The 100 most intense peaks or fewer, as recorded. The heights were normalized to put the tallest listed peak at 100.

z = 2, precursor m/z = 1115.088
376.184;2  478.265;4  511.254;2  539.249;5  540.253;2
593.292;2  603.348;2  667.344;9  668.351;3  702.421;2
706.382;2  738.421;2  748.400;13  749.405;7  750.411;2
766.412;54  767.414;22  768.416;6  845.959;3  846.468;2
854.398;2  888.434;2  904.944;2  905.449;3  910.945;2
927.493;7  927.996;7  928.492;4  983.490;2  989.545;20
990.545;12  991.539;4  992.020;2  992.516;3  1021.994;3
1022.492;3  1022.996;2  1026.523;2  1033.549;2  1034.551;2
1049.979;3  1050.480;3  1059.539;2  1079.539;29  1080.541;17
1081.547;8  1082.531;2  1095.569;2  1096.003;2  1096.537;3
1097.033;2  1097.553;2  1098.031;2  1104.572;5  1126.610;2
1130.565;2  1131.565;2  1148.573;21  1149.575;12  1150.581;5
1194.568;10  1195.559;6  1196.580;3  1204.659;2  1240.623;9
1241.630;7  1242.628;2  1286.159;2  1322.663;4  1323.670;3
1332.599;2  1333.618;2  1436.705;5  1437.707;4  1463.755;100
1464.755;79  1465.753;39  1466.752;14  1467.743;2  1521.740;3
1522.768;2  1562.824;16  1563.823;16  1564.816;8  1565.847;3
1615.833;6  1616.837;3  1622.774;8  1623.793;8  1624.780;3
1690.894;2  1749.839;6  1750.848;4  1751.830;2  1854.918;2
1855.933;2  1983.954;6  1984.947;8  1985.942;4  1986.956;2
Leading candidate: FVEYKVPYVDGMVVLDTVR (0.99)
PTMs: none
Explained intensity: 65%
What each peak is:
376.184	b3
511.254	a4
539.249	b4
540.253	b4 13C
603.348	y5
667.344	b5
668.351	b5 13C
702.421	y6
738.421	a6
748.400	b6-H2O
749.405	b6-H2O 13C
750.411	b6-H2O 13C2
766.412	b6
767.414	b6 13C
768.416	b6 13C2
845.959	y15(2+)
846.468	y15(2+) 13C
927.493	y16(2+)
927.996	y16(2+) 13C
928.492	y16(2+) 13C2
983.490	y17-NH3(2+)
989.545	y9
990.545	y9 13C
992.020	y17(2+)
992.516	y17(2+) 13C
1026.523	b8
1104.572	y10
1240.623	b10
1241.630	b10 13C
1242.628	b10 13C2
1463.755	y13
1464.755	y13 13C
1465.753	y13 13C2
1466.752	y13 13C3
1562.824	y14
1563.823	y14 13C
1564.816	y14 13C2
1690.894	y15
1854.918	b16
1855.933	b16 13C

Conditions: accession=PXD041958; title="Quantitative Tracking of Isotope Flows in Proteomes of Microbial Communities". Chemoautotrophic acid mine drainage biofilms grown in laboratory bioreactors with (15NH4)2SO4 as nitrogen source; whole-cell protein extract digested and analysed by LC-MS/MS on an LTQ Orbitrap Velos with Orbitrap MS2. Sample details: organism: acid mine drainage microbial community; material: biofilm; time: time point 0; setting: laboratory bioreactor, 40 °C, aerobic. enzyme=trypsin. The peptide ions were fragmented by CID; the mass spectrometer was LTQ Orbitrap Velos.